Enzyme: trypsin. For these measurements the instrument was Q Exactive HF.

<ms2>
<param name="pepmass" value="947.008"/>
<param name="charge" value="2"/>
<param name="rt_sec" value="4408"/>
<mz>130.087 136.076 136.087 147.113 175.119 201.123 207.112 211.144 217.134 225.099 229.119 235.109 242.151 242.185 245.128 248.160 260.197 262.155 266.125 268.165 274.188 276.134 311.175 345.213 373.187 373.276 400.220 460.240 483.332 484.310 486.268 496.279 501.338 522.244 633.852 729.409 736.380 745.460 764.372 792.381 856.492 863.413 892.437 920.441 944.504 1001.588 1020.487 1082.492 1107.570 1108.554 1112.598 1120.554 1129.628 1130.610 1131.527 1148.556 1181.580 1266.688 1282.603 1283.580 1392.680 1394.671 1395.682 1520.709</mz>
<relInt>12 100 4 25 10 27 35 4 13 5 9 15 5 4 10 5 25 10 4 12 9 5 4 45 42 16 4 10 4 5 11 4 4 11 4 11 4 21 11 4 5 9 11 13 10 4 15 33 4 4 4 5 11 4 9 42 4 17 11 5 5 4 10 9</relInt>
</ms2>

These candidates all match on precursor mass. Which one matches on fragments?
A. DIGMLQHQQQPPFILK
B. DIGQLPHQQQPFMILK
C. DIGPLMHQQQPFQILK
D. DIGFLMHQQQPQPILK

Option C. Tally of matched b and y ions: 5 for A, 5 for B, 17 for C and 5 for D.

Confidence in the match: very high, 99%
Ions assigned: 130.09 y1-17 | 147.11 y1 | 201.12 a2 | 229.12 b2 | 242.19 y2-18 | 260.20 y2 | 268.17 int(IGP) | 373.19 int(QPF) | 373.28 y3 | 483.33 y4-18 | 484.31 y4-17 | 486.27 int(PFQI) | 496.28 b5 | 501.34 y4 | 522.24 int(HQQQ) | 633.85 y10^2 | 736.38 a7 | 745.46 y6 | 764.37 b7 | 856.49 y7-17 | 892.44 b8 | 1001.59 y8 | 1020.49 b9 | 1112.60 y9-17 | 1120.55 a10 | 1129.63 y9 | 1131.53 b10-17 | 1148.56 b10 | 1266.69 y10 | 1392.68 b12 | 1520.71 b13